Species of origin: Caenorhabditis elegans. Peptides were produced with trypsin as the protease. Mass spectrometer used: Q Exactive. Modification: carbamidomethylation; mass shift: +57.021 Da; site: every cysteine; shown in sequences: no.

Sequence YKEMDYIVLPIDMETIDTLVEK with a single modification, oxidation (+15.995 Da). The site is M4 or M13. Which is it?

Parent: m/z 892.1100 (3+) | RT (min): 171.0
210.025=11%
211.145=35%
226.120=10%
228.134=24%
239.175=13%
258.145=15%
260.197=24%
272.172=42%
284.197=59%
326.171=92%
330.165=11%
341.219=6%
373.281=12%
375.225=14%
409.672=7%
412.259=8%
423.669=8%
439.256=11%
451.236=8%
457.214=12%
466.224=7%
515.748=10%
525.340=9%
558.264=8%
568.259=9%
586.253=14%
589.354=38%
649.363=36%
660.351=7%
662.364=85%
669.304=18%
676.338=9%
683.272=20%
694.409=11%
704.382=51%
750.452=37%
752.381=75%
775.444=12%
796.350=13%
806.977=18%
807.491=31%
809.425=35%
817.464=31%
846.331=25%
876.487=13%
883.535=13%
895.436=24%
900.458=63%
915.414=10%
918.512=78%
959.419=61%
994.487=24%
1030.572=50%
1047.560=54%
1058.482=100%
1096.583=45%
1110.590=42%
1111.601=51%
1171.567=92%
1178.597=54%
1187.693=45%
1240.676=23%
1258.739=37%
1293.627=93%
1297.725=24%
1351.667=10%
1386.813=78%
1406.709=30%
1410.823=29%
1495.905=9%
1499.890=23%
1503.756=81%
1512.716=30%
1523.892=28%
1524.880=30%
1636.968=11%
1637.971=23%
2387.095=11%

Evidence: b8 at 1058.482, b9 at 1171.567 and y11 at 1293.627. Fits M4. Does not fit M13. Position of the modification: M4. Written out: YKEM(ox)DYIVLPIDMETIDTLVEK.

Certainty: firm, 99%
Explained peaks: 258.15 = y2-18, 326.17 = internal-PID, 330.17 = internal-TID, 375.23 = y3, 423.67 = b6(2+), 439.26 = internal-LPID, 586.25 = internal-PIDME, 589.35 = y5, 683.27 = b5, 704.38 = y6, 752.38 = y13(2+), 817.46 = y7, 846.33 = b6, 918.51 = y8, 959.42 = b7, 994.49 = b8-64, 1047.56 = y9, 1058.48 = b8, 1171.57 = b9, 1178.60 = y10, 1293.63 = y11, 1406.71 = y12, 1503.76 = y13